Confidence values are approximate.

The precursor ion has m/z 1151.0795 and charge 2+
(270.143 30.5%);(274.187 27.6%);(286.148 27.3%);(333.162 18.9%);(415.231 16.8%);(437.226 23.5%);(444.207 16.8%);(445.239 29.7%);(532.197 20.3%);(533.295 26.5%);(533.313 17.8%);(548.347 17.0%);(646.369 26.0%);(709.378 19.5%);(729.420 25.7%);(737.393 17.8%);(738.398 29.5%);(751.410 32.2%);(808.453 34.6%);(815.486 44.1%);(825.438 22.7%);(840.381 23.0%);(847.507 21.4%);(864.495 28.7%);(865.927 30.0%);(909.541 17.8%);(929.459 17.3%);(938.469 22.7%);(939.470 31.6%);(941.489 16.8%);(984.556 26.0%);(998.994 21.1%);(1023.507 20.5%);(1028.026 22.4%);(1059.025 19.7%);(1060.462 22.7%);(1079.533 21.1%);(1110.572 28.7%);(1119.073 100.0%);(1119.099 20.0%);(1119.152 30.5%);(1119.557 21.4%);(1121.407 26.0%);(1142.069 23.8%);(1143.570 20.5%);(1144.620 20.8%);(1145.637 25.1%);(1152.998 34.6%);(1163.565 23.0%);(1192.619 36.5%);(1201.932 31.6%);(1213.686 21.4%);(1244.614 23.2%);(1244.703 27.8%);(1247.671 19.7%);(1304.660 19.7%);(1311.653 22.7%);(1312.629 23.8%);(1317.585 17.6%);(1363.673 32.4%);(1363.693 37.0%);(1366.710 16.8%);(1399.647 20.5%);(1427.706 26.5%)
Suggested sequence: LAM[+15.9949]LQEHVGNLGSSSDLASTVR (90%)
Molecular formula: C95H161N29O35S
Monoisotopic mass: 2300.1431 Da
Error: +0.6 ppm
Share of listed intensity explained: 20%
Bonds covered: 7 of 21
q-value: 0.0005
Source protein: Cytoskeleton-associated protein 4 (Ckap4, Q8BMK4)
Residues: 428-449
Taxon: Mus musculus
Order not fixed by the main ion series: L1-A2, M3-L4, Q5-V8, G9-N10, G12-L17, A18-T20, V21-R22
Peak assignments: 274.187 is y2; 445.239 is b4; 533.313 is y5; 938.469 is b8; 1059.025 is y20^2; 1079.533 is y11; 1119.073 is p-CH4SO^2; 1142.069 is p-H2O^2; 1192.619 is y12; 1363.673 is y14

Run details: The sample is from Mus musculus. The study asks how macrophage metabolism and proteome are reprogrammed in two mouse models of beta-globin disorders: Berkeley sickle cell mice (Berk-ss) and beta-thalassemia mice (Hbbth3/+). Both are compared with background C57BL6/J mice. Spleen macrophages, liver macrophages and peripheral blood mononuclear cells were profiled by metabolomics and proteomics. The sample: material: spleen macrophages; health: beta-thalassemia; genotype: Hbbth3/+ (heterozygous beta1/beta2 globin deletion). Enzyme used for proteolysis: trypsin. Note that the instrument was timsTOF Pro 2.